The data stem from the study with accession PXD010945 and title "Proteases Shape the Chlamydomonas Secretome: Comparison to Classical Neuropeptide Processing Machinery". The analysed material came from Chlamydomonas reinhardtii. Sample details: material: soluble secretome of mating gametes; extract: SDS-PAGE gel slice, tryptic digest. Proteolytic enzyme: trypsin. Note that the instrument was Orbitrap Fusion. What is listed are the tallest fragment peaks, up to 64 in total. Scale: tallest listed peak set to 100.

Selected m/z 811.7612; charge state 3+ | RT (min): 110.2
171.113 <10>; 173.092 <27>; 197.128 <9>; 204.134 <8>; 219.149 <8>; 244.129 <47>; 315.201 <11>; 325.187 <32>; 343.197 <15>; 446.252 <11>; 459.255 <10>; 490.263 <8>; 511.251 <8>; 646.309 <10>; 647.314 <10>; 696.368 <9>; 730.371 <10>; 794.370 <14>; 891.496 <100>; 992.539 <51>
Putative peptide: TAAVFVEPVQGEGGVTPSTQAFLK
Conf.: 0.90
Chemical formula: C110H173N27O35; Calculated monoisotopic mass: 2432.2587 Da; Error: +1.2 ppm; Explained intensity: 85%; Backbone bonds with an ion: 8 of 23; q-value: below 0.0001; Taxon: Chlamydomonas reinhardtii; Order not fixed by the main ion series: T1-A2, V6-Q10, G11-V15, P17-A21, F22-K24
Marked peaks: 171.11 is internal AV, 173.09 is b2, 197.13 is internal PV, 204.13 is y3^2, 244.13 is b3, 315.20 is a4, 325.19 is b4-H2O, 343.20 is b4, 446.25 is y8^2, 490.26 is b5, 511.25 is internal PVQGE, 696.37 is y14^2, 891.50 is y8, 992.54 is y9